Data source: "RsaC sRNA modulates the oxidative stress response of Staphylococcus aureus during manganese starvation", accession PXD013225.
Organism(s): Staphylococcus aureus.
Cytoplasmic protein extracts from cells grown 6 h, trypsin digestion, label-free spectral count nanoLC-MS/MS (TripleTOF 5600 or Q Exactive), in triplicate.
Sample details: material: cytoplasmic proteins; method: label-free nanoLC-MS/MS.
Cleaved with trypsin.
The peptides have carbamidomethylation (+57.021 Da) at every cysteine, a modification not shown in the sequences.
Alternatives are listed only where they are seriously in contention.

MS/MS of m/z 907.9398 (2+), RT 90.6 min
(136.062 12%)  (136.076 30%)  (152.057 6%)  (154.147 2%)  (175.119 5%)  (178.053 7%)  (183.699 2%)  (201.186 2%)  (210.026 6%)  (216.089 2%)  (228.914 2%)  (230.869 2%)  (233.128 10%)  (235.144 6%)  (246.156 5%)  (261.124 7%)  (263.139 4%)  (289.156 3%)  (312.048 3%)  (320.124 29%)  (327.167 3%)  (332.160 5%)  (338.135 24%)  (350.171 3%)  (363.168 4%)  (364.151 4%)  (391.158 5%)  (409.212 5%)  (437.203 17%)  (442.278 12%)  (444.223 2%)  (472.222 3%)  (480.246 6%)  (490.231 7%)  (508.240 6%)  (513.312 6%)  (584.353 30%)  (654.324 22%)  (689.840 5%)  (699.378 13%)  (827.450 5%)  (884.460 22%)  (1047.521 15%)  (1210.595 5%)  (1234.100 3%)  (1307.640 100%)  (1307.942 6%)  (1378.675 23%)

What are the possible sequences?
SSYVAPYYGQN[+0.9840]AAPVAR 99%

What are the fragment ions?
175.119 is y1 | 246.156 is y2 | 442.278 is y4 | 513.312 is y5 | 584.353 is y6 | 699.378 is y7 | 884.460 is y9 | 1047.521 is y10 | 1210.595 is y11 | 1307.640 is y12 | 654.324 is y12++ | 1378.675 is y13 | 689.840 is y13++ | 338.135 is b3 | 437.203 is b4 | 508.240 is b5 | 320.124 is b3-H2O | 490.231 is b5-H2O | 480.246 is a5 | 233.128 is int PY-CO | 235.144 is int YV-CO | 261.124 is int PY | 263.139 is int YV | 332.160 is int APY | 350.171 is int SYV | 136.076 is imm Y

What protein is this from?
Uncharacterized lipoprotein SAV2368 (SAV2368, Q99RQ9), residues 101 to 117.